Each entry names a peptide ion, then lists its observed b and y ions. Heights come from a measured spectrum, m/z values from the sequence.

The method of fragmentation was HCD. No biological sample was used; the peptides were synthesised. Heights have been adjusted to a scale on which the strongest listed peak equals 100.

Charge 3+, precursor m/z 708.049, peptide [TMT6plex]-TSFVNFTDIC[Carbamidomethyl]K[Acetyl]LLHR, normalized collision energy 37
1197.641 / 28% "y9", 1141.573 / 27% "b8", 1096.593 / 44% "y8", 1026.546 / 7% "b7", 981.566 / 27% "y7"
925.498 / 12% "b6", 868.482 / 76% "y6", 778.430 / 100% "b5", 708.452 / 57% "y5", 664.387 / 76% "b4"
565.318 / 85% "b3", 538.346 / 30% "y4", 434.745 / 13% "y6++", 425.262 / 29% "y3", 418.250 / 15% "b2"
312.178 / 31% "y2", 175.119 / 30% "y1"

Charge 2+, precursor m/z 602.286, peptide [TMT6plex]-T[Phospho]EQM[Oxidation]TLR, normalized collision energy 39
815.321 / 3% "b4", 793.387 / 8% "y6", 668.285 / 17% "b3", 664.345 / 11% "y5", 540.227 / 15% "b2"
536.286 / 6% "y4", 411.184 / 25% "b1", 389.251 / 21% "y3", 288.203 / 33% "y2", 175.119 / 100% "y1"

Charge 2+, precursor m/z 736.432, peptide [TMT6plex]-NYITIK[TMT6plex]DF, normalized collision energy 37
1128.650 / 21% "y7", 965.587 / 23% "y6", 852.503 / 51% "y5", 834.492 / 31% "b5", 751.455 / 24% "y4"
721.408 / 58% "b4", 653.892 / 97% "b7++", 638.371 / 50% "y3", 620.361 / 69% "b3", 596.379 / 34% "b6++"
507.276 / 100% "b2", 344.213 / 91% "b1"

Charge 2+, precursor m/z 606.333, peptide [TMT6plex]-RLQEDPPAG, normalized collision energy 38
968.536 / 1% "b6", 871.484 / 27% "b5", 756.457 / 3% "b4", 627.414 / 1% "b3", 533.298 / 3% "b7++"
499.355 / 2% "b2", 484.772 / 16% "b6++", 436.245 / 100% "b5++", 386.271 / 3% "b1", 378.732 / 5% "b4++"
341.182 / 43% "y4", 244.129 / 17% "y3", 147.076 / 1% "y2"

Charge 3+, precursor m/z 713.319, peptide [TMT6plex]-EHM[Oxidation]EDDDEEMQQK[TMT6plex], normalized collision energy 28
1506.556 / 2% "b10", 1375.516 / 4% "b9", 1246.473 / 3% "b8", 1117.431 / 2% "b7", 1021.519 / 1% "y6"
1002.404 / 2% "b6", 892.476 / 6% "y5", 887.377 / 1% "b5", 881.840 / 6% "b12++", 817.811 / 17% "b11++"
772.350 / 1% "b4", 763.433 / 19% "y4", 753.782 / 19% "b10++", 688.261 / 100% "b9++", 643.307 / 1% "b3"
632.393 / 35% "y3", 623.740 / 38% "b8++", 559.219 / 28% "b7++", 504.334 / 49% "y2", 501.705 / 7% "b6++"
496.272 / 5% "b2", 446.742 / 1% "y5++", 444.192 / 5% "b5++", 386.678 / 2% "b4++", 382.220 / 6% "y4++"
376.276 / 35% "y1", 359.213 / 1% "b1", 322.157 / 1% "b3++", 316.700 / 6% "y3++", 252.671 / 2% "y2++"

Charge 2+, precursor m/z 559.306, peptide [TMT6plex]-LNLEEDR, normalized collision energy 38
943.493 / 10% "b6", 828.466 / 7% "b5", 775.358 / 5% "y6", 699.424 / 14% "b4", 661.315 / 2% "y5"
570.381 / 13% "b3", 548.231 / 2% "y4", 457.297 / 20% "b2", 419.188 / 10% "y3", 343.254 / 16% "b1"
290.146 / 47% "y2", 175.119 / 100% "y1"

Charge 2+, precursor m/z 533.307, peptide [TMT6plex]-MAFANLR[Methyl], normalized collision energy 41
877.480 / 7% "b6", 764.396 / 57% "b5", 705.404 / 25% "y6", 650.353 / 55% "b4", 634.367 / 11% "y5"
579.316 / 66% "b3", 487.299 / 10% "y4", 432.248 / 59% "b2", 416.262 / 4% "y3", 361.211 / 36% "b1"
302.219 / 10% "y2", 189.135 / 100% "y1"

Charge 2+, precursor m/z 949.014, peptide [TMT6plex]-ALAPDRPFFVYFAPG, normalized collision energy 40
1653.899 / 1% "b12", 1596.821 / 2% "y14", 1506.831 / 2% "b11", 1483.737 / 2% "y13", 1412.700 / 4% "y12"
1343.767 / 4% "b10", 1244.699 / 3% "b9", 1200.620 / 9% "y10", 862.972 / 2% "b13++", 853.509 / 3% "b6"
827.453 / 7% "b12++", 753.919 / 23% "b11++", 697.408 / 19% "b5", 672.387 / 24% "b10++", 622.853 / 19% "b9++"
549.319 / 4% "b8++", 485.328 / 56% "b3", 414.291 / 44% "b2", 301.207 / 55% "b1", 244.129 / 11% "y3"
173.092 / 100% "y2"

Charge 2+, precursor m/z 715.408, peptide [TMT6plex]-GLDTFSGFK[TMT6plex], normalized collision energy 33
1143.625 / 3% "y8", 1054.541 / 8% "b8", 1030.541 / 13% "y7", 915.514 / 49% "y6", 907.472 / 8% "b7"
850.451 / 10% "b6", 814.466 / 16% "y5", 763.419 / 15% "b5", 667.398 / 25% "y4", 616.350 / 17% "b4"
580.366 / 21% "y3", 523.344 / 10% "y2", 515.303 / 100% "b3", 400.276 / 18% "b2", 376.276 / 29% "y1"
287.192 / 15% "b1"